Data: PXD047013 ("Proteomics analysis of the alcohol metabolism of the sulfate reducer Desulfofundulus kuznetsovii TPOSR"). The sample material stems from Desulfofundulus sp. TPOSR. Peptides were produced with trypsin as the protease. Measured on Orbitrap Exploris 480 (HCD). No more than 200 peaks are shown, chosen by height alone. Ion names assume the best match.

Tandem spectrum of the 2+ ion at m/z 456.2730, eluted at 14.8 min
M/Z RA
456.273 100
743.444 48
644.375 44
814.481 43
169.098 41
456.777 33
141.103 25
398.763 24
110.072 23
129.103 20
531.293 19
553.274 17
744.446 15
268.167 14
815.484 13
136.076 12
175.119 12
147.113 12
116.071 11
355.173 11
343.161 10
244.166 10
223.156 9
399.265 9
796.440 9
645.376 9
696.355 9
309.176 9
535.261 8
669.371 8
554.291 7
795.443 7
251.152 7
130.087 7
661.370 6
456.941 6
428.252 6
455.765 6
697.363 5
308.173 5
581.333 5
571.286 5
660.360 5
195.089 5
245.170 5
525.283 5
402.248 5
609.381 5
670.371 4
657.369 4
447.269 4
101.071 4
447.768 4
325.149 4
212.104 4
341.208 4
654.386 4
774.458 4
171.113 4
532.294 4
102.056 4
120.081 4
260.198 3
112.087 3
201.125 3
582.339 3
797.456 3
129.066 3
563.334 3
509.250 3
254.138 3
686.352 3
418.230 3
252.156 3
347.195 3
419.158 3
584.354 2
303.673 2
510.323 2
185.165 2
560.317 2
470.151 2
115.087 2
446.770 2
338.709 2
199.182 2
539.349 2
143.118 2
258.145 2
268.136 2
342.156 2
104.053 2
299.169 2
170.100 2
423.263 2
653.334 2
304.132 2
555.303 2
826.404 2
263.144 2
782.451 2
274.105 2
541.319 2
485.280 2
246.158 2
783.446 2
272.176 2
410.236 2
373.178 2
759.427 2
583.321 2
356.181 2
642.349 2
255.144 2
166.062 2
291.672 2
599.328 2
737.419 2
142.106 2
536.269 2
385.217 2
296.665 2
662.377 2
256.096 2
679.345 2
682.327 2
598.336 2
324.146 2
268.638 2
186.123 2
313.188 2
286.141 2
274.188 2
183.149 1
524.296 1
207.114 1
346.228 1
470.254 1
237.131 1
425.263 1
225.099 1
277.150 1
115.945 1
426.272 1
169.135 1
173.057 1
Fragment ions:
y1+ +R: 175.119
y2+ +V: 274.188
y3+ +Q: 402.248
y4+ +E: 531.293
y5+ +I: 644.375
y6+ +V: 743.444
y7+ +A: 814.481
b2+ +PA: 169.098
b3+ +V: 268.167
b7+: 737.419
y3-NH3+: 385.217
y7-NH3+: 797.456
a2+: 141.103
p-H2O++: 447.269
p++: 456.273
imm Q: 101.071
imm E: 102.056
imm R-NH3: 112.087
a2+ iso1: 142.106
b2+ iso1: 170.100
p-H2O++ iso1: 447.768
p++ iso1: 456.777
y4+ iso1: 532.294
y5+ iso1: 645.376
y6+ iso1: 744.446
y7+ iso1: 815.484
Candidate: PAVIEQVR
Probability correct: 99%
Molecular formula: C40H70N12O12
Error: +8.6 ppm
Intensity explained: 48%
Backbone bonds with an ion: 7 of 7
From protein: Uncharacterized conserved protein, DUF1015 family (SAMN02745219_02445, A0A1M6IWM8)
Position in protein: 193-200
Observed mass: 910.531 Da